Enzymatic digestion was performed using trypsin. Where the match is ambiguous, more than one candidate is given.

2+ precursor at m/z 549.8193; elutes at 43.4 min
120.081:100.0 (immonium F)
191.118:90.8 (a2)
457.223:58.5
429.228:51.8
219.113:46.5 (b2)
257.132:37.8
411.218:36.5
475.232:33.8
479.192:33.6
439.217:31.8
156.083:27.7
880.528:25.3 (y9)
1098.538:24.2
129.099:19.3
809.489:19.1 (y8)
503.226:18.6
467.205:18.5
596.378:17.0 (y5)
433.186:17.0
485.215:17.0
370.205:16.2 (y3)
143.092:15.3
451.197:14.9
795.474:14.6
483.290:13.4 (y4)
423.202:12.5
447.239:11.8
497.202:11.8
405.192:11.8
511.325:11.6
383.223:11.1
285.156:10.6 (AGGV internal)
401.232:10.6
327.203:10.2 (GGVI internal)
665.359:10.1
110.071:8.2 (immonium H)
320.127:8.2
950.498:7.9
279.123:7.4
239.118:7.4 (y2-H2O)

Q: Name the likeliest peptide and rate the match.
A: AFAGGVIIITH
How sure: 0.99

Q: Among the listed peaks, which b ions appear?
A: b2.

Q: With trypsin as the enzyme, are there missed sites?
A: The peptide contains none.

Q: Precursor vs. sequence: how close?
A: Calc. m/z 549.8189, error +0.7 ppm.

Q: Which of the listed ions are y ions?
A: y3, y4, y5, y8 and y9.